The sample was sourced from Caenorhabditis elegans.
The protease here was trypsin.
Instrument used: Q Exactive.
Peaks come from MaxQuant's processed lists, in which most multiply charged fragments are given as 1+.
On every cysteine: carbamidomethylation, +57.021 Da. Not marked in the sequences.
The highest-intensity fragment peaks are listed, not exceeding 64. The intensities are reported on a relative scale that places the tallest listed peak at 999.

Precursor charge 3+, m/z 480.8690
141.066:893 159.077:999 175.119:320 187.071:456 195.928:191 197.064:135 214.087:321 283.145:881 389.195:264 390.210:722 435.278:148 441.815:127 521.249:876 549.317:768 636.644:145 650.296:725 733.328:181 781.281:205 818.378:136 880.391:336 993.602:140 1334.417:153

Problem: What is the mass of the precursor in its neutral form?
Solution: The neutral mass is 1439.585 Da, from (m/z − 1.00728) × 3.

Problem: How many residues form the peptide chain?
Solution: Length: 11 residues.

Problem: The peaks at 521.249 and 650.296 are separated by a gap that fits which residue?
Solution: Difference 129.047, in line with glutamate (E) (residue mass 129.043).

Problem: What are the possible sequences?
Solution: {"GEFYFM[Oxidation]EMNTR": "almost certain"}

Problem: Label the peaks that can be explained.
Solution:
ion	m/z
a2	159.077
y4	521.249
y5	650.296
y3	390.210
b2	187.071
y1	175.119
y6-64	733.328

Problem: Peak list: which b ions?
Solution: b2.